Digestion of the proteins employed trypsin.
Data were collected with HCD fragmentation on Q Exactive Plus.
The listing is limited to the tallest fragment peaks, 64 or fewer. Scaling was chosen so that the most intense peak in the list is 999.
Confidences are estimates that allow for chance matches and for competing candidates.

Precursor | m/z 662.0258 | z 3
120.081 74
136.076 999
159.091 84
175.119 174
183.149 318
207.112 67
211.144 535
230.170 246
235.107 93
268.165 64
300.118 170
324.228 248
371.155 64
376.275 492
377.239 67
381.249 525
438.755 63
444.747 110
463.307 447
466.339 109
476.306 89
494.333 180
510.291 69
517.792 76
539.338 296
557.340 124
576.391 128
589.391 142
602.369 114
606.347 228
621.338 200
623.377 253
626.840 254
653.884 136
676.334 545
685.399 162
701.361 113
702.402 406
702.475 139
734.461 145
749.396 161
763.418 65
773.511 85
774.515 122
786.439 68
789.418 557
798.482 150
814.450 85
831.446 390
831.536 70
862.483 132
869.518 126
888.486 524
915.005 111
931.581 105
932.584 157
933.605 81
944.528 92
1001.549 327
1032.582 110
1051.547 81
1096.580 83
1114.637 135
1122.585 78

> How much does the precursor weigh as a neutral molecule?
The m/z less the proton mass (1.00728), all multiplied by 3, is 1983.056 Da.

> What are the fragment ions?
175.119 [y1 +R], 621.338 [y5], 749.396 [y6 +Q], 862.483 [y7 +L], 1096.580 [y9 +YA], 676.334 [b4], 789.418 [b5 +I], 888.486 [b6 +V], 1051.547 [b7 +Y], 1122.585 [b8 +A], 557.340 [y5-CH4SO], 685.399 [y6-CH4SO], 798.482 [y7-CH4SO], 869.518 [y8-CH4SO], 1032.582 [y9-CH4SO], 136.076 [immonium Y], 230.170 [tag ion]

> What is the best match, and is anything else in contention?
[+229.1629]-TTEDIVYALQTM[+15.9949]VVR
Certainty: 0.99
Other contenders: -

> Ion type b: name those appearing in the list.
b4, b5, b6, b7 and b8.

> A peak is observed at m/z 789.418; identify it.
At m/z 789.418 the ion is b5, which denotes the first 5 residues (TTEDI), charge 1+.